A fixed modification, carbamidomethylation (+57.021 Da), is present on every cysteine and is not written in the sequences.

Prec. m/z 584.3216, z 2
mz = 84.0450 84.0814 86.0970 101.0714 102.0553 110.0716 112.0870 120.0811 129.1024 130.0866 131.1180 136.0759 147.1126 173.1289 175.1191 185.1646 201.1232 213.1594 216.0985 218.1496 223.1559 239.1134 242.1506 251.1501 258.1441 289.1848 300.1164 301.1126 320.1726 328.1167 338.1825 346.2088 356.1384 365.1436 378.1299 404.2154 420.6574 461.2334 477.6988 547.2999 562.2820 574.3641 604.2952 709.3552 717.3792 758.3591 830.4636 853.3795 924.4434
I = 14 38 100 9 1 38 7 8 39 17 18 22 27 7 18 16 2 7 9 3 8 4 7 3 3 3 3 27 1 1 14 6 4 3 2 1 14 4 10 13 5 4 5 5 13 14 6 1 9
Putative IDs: {"VTHILAEDAAK": 0.99}
Theoretical neutral mass: 1166.6295 Da | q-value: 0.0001 | Observed mass: 1166.629 Da | Residues whose order the peaks leave open: V1-T2, A6-E7
What each peak is: y1 at 147.11; y2 at 218.15; y3 at 289.18; y4 at 404.22; y6 at 604.30; y7 at 717.38; y8 at 830.46; b2 at 201.12; b3 at 338.18; y1-H2O at 129.10; y1-NH3 at 130.09; b3-H2O at 320.17; a2 at 173.13; imm E-H2O at 84.05; imm K-NH3 at 84.08; imm L/I at 86.10; imm E at 102.06; imm H at 110.07

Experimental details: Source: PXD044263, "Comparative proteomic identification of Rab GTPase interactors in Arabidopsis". Sample organism: Arabidopsis thaliana. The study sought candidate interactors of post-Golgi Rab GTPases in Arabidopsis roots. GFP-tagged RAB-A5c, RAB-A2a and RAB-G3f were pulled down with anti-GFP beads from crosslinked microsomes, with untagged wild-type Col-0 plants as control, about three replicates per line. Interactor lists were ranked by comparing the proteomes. Proteolysis: trypsin. The data come from Q Exactive.